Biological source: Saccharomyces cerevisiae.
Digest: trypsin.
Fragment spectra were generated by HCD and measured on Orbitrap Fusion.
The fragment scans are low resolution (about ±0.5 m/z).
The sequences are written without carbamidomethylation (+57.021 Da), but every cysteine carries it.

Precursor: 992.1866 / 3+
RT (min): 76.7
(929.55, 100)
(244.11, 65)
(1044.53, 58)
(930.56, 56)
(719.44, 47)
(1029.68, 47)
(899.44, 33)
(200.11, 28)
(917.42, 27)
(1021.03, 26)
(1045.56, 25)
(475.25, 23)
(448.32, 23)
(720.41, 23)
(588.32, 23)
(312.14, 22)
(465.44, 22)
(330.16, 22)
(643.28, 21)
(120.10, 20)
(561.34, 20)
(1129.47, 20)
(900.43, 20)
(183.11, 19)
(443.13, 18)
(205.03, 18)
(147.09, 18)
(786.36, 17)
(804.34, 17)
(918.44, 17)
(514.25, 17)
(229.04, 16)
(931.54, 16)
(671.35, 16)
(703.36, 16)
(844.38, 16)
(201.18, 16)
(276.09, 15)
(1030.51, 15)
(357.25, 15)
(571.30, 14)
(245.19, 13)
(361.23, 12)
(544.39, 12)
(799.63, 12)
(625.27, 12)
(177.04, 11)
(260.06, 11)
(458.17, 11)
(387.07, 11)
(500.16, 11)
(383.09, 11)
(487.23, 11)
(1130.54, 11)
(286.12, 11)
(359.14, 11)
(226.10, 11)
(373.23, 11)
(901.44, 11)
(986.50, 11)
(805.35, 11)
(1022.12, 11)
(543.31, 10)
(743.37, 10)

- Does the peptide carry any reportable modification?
  No, nothing to report.

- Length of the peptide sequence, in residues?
  Length: 29 residues.

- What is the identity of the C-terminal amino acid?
  Lysine, i.e. K.

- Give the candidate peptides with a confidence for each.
  GFAQALDTIPMTLAENSGLDPIGTLSTLK - very high, 99%

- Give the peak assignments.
  929.55: y9; 1044.53: y10; 930.56: y9 13C; 719.44: y7; 1029.68: y20²⁺; 899.44: b9-H2O; 917.42: b9; 1045.56: y10 13C; 475.25: b5; 448.32: y4; 720.41: y7 13C; 588.32: b6; 465.44: y9²⁺; 120.10: F immonium; 561.34: y5; 205.03: b2; 147.09: y1; 786.36: b8-H2O; 804.34: b8; 918.44: b9 13C; 703.36: b7; 276.09: b3; 571.30: b6-NH3; 361.23: y3; 177.04: a2; 260.06: y2; 458.17: b5-NH3; 805.35: b8 13C; 543.31: y5-H2O